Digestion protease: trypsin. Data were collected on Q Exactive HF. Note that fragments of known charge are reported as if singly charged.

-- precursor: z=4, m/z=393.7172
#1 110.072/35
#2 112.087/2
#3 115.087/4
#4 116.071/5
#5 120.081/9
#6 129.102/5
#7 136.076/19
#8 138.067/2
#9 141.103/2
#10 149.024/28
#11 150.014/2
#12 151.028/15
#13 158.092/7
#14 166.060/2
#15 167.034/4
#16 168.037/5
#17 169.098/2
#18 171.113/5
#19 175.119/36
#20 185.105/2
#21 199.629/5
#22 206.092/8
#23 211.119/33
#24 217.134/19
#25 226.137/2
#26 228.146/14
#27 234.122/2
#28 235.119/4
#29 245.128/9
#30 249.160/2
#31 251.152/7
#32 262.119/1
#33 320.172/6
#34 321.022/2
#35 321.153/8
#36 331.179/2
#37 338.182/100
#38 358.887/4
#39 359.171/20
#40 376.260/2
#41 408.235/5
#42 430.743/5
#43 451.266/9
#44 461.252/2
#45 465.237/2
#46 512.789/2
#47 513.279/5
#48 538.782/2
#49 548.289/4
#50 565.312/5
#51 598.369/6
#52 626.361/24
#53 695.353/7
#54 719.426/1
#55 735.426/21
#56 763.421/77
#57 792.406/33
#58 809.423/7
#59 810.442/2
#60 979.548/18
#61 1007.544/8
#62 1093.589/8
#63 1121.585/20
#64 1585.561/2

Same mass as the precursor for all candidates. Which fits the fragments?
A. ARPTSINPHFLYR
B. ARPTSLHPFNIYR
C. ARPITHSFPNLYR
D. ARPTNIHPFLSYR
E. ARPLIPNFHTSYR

ARPTSLHPFNIYR, labeled B.

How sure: 99%
Labelled peaks:
338.18,y2
763.42,b7
175.12,y1
110.07,immonium H
792.41,y6-NH3
211.12,b2-NH3
626.36,b6
735.43,a7
359.17,internal PFN
1121.59,b10
136.08,immonium Y
217.13,internal PF-CO
979.55,a9
228.15,b2
451.27,y3
245.13,internal PF
120.08,immonium F
1007.54,b9
1093.59,a10
321.15,y2-NH3
809.42,y6
695.35,y5-NH3
251.15,internal LH
158.09,y1-NH3
598.37,a6
320.17,y2-H2O
513.28,b5
430.74,b8^2
565.31,y4
408.24,b4-H2O
548.29,y4-NH3
235.12,internal HP
465.24,y7-NH3^2
226.14,y3^2
112.09,immonium R-NH3
234.12,internal FN-CO
262.12,internal FN